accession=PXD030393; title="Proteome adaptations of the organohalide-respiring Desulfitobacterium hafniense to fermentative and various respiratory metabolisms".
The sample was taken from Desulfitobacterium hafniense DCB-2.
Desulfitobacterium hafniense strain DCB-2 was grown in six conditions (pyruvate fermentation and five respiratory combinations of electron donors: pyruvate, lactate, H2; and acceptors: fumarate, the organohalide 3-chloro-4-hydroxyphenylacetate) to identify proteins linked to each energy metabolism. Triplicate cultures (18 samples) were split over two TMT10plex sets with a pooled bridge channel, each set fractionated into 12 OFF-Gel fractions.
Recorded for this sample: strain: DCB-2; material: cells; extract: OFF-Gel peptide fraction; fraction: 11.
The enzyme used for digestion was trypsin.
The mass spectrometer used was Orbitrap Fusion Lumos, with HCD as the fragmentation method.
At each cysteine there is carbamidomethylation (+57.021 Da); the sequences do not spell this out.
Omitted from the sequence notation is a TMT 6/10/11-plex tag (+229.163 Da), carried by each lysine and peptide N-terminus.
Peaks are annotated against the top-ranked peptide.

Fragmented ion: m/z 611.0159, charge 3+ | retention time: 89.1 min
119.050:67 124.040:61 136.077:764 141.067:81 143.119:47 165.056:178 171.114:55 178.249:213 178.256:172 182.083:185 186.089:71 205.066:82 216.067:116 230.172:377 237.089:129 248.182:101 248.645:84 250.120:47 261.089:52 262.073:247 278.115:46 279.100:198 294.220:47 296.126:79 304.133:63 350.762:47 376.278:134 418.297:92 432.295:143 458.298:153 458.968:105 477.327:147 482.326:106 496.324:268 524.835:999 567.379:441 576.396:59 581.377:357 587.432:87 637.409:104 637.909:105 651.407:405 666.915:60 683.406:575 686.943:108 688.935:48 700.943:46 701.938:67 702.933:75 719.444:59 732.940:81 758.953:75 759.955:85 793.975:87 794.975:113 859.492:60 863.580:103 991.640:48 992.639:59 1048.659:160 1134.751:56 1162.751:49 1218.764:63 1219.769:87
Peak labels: b5++ (524.835) | immonium Y (136.077) | b8++ (683.406) | cleaved tag (230.172) | b6++ (581.377) | b4++ (496.324) | y2-NH3+ (279.100) | y1+ (182.083) | b5+ (1048.659) | b3++ (432.295) | b3+ (863.580) | b7+ 13C (1219.769) | b1+ (587.432) | internal-GM[+15.9949] (205.066) | b9++ (732.940) | y2+ (296.126) | internal-QG (186.089) | b7+ (1218.764) | internal-GM[+15.9949]V (304.133) | b4+ 13C (992.639) | internal-GI (171.114) | b4+ (991.640) | b2++ (350.762) | internal-GI-CO (143.119) | b1++ (294.220) | y2-H2O+ (278.115)
Candidate: KLYQGIGM[+15.9949]VANY, secure
Modified residues: oxidation on M8; Elemental formula: C78[13C]8H137N17[15N]2O22S; Matched intensity: 54%; Backbone bonds with an ion: 11 of 11; From protein: Peptidoglycan-binding LysM (Dhaf_2242, B8FSR2); Protein positions: 140-151; Neutral mass: 1830.026 Da; Termini: one end was not made by the enzyme; Residues the ladder does not order: none